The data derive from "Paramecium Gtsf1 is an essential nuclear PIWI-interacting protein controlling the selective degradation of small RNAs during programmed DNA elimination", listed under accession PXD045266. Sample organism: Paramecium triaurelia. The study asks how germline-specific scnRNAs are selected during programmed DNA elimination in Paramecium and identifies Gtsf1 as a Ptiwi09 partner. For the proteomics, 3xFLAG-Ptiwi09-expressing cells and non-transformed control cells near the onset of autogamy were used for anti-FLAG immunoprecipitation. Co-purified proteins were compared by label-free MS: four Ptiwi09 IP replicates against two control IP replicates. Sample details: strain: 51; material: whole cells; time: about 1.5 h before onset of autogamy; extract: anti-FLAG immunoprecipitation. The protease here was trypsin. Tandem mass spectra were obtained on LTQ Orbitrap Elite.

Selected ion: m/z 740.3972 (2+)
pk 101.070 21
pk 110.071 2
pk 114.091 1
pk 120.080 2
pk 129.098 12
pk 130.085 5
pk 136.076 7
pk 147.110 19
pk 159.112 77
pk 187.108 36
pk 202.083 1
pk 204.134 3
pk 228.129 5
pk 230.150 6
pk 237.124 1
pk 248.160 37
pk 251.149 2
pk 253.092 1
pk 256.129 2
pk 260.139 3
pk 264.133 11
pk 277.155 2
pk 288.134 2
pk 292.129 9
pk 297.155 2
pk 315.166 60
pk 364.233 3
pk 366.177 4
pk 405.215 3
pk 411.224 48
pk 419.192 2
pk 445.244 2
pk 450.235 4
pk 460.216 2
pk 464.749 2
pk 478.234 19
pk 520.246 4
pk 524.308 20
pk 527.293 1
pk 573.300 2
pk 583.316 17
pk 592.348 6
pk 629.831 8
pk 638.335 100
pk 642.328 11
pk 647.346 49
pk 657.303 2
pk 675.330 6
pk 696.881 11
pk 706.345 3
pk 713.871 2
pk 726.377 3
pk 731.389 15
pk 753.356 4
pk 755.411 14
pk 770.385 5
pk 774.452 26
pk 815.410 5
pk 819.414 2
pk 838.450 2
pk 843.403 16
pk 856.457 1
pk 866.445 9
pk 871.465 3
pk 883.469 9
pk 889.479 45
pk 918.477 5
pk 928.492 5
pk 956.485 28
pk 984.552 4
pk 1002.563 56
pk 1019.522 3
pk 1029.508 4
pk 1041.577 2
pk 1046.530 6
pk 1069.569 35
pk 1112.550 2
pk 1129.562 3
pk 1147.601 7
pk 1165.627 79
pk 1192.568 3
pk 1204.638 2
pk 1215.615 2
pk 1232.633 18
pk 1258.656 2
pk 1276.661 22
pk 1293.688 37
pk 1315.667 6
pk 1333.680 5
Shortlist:
  SVQYLDHLIYTK [75%]
  SVQYIDHLIYTK [25%]
The sequence fits with Ile and with Leu.
Precursor neutral mass: 1478.780 Da
What each peak is (best match):
101.070 → imm(Q)
110.071 → imm(H)
130.085 → y1-NH3
136.076 → imm(Y)
159.112 → a2
187.108 → b2
230.150 → y2-H2O
248.160 → y2
251.149 → internal-HL
253.092 → internal-DH
264.133 → internal-QY-CO
277.155 → internal-YL
292.129 → internal-QY
297.155 → b3-H2O
315.166 → b3
364.233 → internal-HLI
366.177 → internal-LDH
405.215 → internal-QYL
411.224 → y3
445.244 → y7++
450.235 → a4
460.216 → b4-H2O
478.234 → b4
524.308 → y4
573.300 → b5-H2O
583.316 → y9++
638.335 → y10-H2O++
647.346 → y10++
696.881 → y11++
706.345 → b6
731.389 → precursor-H2O++
774.452 → y6
815.410 → a7
843.403 → b7
871.465 → y7-H2O
889.479 → y7
928.492 → a8
956.485 → b8
984.552 → y8-H2O
1002.563 → y8
1041.577 → a9
1069.569 → b9
1165.627 → y9
1204.638 → a10
1215.615 → b10-NH3
1232.633 → b10
1276.661 → y10-NH3
1293.688 → y10
1315.667 → b11-H2O
1333.680 → b11